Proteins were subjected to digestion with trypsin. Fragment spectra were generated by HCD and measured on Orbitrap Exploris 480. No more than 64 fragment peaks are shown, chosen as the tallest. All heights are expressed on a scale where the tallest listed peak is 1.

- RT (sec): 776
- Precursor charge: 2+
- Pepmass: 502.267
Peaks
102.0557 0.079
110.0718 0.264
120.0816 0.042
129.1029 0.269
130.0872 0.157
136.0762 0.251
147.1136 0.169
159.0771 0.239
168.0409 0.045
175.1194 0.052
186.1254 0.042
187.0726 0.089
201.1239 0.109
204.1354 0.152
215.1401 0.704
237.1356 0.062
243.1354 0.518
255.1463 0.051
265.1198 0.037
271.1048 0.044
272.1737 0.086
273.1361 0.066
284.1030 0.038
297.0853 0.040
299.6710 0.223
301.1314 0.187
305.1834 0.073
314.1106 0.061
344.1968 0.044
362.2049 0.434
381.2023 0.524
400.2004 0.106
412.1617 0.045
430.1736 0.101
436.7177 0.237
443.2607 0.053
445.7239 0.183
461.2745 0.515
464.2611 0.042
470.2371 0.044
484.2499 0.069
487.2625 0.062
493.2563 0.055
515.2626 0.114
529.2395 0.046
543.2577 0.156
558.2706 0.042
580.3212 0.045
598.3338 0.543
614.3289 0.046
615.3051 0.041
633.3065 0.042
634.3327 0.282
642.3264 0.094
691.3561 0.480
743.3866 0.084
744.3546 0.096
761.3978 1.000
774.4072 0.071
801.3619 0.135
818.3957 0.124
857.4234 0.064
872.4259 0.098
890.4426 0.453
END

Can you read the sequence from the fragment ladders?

The 2+ precursor at m/z 502.267 corresponds to a neutral mass of 1002.519 Da.

Reading the y ions from the C-terminus, with water plus a proton (19.018) as the start:
y1 147.1136: +128.0958 = K
y2 204.1354: +57.0218 = G
y3 305.1834: +101.0480 = T
y4 362.2049: +57.0215 = G
y5 461.2745: +99.0696 = V
y6 598.3338: +137.0593 = H
y7 761.3978: +163.0640 = Y
y8 890.4426: +129.0448 = E
Whole peptide (MH+) minus the last y ion: 113.08 = L/I

Start at 1.007 (a proton) and follow the b series from the N-terminus:
b2 243.1354: +242.1281 = a gap, perhaps E + L/I, or K + N
b4 543.2577: +300.1223 = a gap, perhaps H + Y, or N + W
b5 642.3264: +99.0687 = V
b? 857.4234: +215.0970 = a gap, perhaps N + T, or Q + S
MH+ less water exceeds the last b ion by 128.09, corresponding to K

Calculated mass 1002.513 Da; matched peptide LEYHVGTGK. The steps do not tell L from I, so the letters chosen there are not shown by the ladders.

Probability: 99%
Identified fragments: y1 147.1136 | y2 204.1354 | y3 305.1834 | y4 362.2049 | y5 461.2745 | y6 598.3338 | y6^2+ 299.6710 | y7 761.3978 | y7^2+ 381.2023 | y8 890.4426 | y8^2+ 445.7239 | b2 243.1354 | b4 543.2577 | b5 642.3264 | b8 857.4234 | y1-18 129.1029 | y1-17 130.0872 | y2-18 186.1254 | y4-18 344.1968 | y5-18 443.2607 | y6-18 580.3212 | y7-18 743.3866 | y8-18 872.4259 | y8-18^2+ 436.7177 | a2 215.1401 | a4 515.2626 | a5 614.3289 | precursor-18^2+ 493.2563 | internal GT 159.0771 | internal HV 237.1356 | internal YH-28 273.1361 | internal YH 301.1314 | internal YHV 400.2004 | internal EYH-18 412.1617 | internal EYH 430.1736 | internal EYHV 529.2395 | imm(E) 102.0557 | imm(H) 110.0718 | imm(Y) 136.0762